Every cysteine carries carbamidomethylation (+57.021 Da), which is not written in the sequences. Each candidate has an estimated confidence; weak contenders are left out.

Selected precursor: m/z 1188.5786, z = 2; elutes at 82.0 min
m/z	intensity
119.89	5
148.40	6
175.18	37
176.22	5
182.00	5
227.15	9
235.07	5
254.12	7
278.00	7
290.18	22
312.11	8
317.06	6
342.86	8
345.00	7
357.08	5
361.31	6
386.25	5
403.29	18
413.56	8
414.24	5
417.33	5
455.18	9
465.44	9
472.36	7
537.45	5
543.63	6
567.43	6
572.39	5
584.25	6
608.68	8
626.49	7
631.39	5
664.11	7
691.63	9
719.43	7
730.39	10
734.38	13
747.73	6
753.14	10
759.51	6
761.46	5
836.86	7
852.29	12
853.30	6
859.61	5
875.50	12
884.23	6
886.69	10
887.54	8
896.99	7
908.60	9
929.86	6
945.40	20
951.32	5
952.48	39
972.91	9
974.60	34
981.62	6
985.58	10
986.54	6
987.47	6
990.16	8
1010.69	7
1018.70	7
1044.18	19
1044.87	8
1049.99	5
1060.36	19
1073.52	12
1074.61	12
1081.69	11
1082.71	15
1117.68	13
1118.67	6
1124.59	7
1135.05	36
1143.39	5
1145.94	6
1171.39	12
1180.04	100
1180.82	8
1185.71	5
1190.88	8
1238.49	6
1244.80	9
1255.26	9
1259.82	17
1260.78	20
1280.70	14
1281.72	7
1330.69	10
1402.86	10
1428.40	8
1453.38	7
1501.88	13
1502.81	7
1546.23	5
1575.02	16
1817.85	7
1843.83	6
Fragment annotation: y1 175.18; b2 or y2 290.18; b3 or y3 403.29; y6-NH3 or y14++ 730.39; y16++ 852.29; y8 875.50; y17++ 908.60; y18++ 952.48; y9 974.60; a9 1018.70; y20++ or b20++ 1044.18; y10 1073.52; b10 1117.68; b10 iso1 1118.67; prec-H2O++ 1180.04; y11-NH3 1185.71; y12 1259.82; y13 1330.69; b13 1402.86; b14 1501.88; b14 iso1 1502.81; y15 1575.02; b18-NH3 1843.83
Best hit: ECLASLKDEAGEVVGAACLIDR (confidence 0.99)
Mods: only the fixed ones | Elemental formula: C98H166N28O36S2 | Precursor error: -1.5 ppm | Intensity explained: 41% | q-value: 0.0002 | Protein match: Orotate phosphoribosyltransferase (pyrE, A9VYY9) | Species: Methylorubrum extorquens | Measured neutral mass: 2375.143 Da | Order not shown by the fragments: E1-A4, D8-E9, G11-E12, G15-D21

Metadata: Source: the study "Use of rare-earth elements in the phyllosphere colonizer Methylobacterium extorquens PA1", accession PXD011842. Species of origin: Methylorubrum extorquens PA1. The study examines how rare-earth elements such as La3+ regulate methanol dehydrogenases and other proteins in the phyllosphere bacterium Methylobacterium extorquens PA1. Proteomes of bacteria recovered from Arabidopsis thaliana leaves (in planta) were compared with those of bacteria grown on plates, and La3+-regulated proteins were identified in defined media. Conditions of this sample: strain: PA1; material: bacterial cells. Digested with trypsin. Fragment spectra were generated by HCD and measured on Orbitrap Fusion. Expect fragment mass errors of up to 0.5 m/z.